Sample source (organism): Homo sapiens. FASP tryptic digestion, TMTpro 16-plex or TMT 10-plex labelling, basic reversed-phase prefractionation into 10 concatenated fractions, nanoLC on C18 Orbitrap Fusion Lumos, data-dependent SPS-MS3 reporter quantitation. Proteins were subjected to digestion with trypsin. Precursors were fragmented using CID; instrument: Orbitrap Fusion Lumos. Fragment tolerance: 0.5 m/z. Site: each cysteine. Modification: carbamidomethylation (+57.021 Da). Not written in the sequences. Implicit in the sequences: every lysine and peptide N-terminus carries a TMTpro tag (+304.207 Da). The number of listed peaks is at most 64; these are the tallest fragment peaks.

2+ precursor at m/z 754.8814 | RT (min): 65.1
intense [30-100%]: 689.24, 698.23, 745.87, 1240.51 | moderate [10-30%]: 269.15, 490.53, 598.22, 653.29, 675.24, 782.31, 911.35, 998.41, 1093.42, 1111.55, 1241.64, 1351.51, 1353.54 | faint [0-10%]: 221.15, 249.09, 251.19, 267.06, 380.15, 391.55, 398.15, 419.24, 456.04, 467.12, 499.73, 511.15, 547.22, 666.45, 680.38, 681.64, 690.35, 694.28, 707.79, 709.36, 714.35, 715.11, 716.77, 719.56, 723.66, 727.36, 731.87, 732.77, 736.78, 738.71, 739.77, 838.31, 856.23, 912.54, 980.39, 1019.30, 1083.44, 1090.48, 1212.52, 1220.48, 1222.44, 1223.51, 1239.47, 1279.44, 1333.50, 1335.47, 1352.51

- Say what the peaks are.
  1240.51 b(8); 689.24 b(9)^2; 745.87 precursor-H2O^2; 269.15 y(2); 911.35 b(5); 1111.55 b(7); 782.31 b(4); 998.41 b(6); 1241.64 b(8) M+1; 653.29 b(3); 598.22 y(5); 1093.42 b(7)-H2O; 680.38 b(9)-H2O^2; 980.39 b(6)-H2O; 727.36 y(6); 398.15 y(3); 380.15 y(3)-H2O; 251.19 y(2)-H2O; 1222.44 b(8)-H2O; 419.24 b(1); 1212.52 a(8); 709.36 y(6)-H2O; 1090.48 y(9); 511.15 y(4); 1083.44 a(7); 838.31 y(7)-H2O; 912.54 b(5) M+1

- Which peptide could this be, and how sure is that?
  * NAYEESLEHL 0.99

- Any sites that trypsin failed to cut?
  No.